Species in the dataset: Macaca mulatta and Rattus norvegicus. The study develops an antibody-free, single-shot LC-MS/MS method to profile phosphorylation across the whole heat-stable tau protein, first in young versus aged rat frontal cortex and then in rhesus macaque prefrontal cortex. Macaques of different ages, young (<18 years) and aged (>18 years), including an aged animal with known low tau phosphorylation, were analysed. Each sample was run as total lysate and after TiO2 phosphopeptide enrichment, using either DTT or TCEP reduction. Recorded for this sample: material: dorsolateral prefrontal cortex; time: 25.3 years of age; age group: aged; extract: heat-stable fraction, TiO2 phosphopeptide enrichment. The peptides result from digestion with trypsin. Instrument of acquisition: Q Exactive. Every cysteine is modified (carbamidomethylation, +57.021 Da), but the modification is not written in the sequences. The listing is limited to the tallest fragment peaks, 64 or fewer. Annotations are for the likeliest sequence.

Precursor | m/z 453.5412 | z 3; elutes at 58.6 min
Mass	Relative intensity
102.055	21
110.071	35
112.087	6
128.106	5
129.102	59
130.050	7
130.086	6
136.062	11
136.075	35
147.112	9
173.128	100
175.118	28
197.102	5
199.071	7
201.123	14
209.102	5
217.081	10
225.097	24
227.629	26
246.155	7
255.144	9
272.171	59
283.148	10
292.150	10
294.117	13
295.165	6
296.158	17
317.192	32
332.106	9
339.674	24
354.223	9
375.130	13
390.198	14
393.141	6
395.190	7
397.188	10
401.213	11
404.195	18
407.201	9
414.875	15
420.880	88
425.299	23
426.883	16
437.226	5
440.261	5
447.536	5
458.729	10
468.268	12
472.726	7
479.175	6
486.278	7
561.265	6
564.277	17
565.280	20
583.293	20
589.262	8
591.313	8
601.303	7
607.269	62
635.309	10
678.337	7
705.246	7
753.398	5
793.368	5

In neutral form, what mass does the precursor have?
From (m/z − 1.00728) × 3 we get 1357.602 Da.

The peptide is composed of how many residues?
Residues: 12.

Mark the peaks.
y1 175.118, y2 246.155, y3 317.192, y4^2 227.629, y5 591.313, y5^2 296.158, y6 678.337, y6^2 339.674, y7 793.368, y7^2 397.188, y4-NH3 437.226, b2-NH3 197.102, b3-H3PO4 283.148, b5-H3PO4 468.268, b6-H3PO4 583.293, b6-H3PO4^2 292.150, b8-H3PO4^2 404.195, b9-H3PO4^2 472.726, precursor-H3PO4^3 420.880, precursor-H2O^3 447.536, imm. H 110.071, imm. R-NH3 112.087

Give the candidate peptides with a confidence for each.
RGS[Phospho]GKDSHHAAR, probability 0.99

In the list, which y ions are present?
y1, y2, y3, y4, y5, y6 and y7.

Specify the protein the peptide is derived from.
Myelin basic protein (EGK_09789, A0A8J8YSG1, Macaca mulatta), residues 188 to 199; it is shared, with other genes numbering 1.

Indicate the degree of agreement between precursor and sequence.
The computed m/z is 453.5406; the error is therefore +1.3 ppm.

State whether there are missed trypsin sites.
Uncut after R1 and K5; total 2.